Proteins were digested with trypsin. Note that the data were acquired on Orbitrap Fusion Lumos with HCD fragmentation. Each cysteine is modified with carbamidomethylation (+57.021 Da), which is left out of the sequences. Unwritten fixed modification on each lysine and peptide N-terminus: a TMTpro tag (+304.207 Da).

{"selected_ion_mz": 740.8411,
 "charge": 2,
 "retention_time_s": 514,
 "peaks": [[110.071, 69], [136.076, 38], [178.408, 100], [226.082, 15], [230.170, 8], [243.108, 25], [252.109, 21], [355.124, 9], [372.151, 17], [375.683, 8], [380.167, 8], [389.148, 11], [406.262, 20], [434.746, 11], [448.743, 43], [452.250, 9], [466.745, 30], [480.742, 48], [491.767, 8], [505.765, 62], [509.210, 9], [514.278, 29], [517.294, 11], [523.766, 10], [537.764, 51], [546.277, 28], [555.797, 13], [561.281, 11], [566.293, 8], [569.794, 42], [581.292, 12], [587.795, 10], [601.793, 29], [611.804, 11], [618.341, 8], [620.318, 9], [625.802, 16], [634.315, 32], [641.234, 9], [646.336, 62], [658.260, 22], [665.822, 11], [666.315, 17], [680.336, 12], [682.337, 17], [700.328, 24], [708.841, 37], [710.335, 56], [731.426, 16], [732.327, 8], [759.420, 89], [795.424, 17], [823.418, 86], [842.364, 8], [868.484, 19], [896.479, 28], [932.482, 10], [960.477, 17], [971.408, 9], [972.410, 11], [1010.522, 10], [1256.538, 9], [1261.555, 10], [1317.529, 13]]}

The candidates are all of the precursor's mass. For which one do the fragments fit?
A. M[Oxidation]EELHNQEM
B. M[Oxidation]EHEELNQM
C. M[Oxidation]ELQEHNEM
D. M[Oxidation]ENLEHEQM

A fits best. Ion matches (b and y): 10 for A, 3 for B, 4 for C and 4 for D.

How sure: 99%
Peak assignments: y5 at 658.260, b1 at 452.250, b2 at 581.292, b3 at 710.335, b4 at 823.418, b5 at 960.477, b5^2+ at 480.742, b6^2+ at 537.764, b7^2+ at 601.793, b8^2+ at 666.315, y3-18 at 389.148, y5-17 at 641.234, b2-64 at 517.294, b3-64 at 646.336, b4-64 at 759.420, b5-64 at 896.479, b6-64 at 1010.522, a3 at 682.337, a4 at 795.424, a5 at 932.482, prec-64^2+ at 708.841, prec-17^2+ at 732.327, int NQE at 372.151, int HNQ at 380.167, int HNQE at 509.210, immonium H at 110.071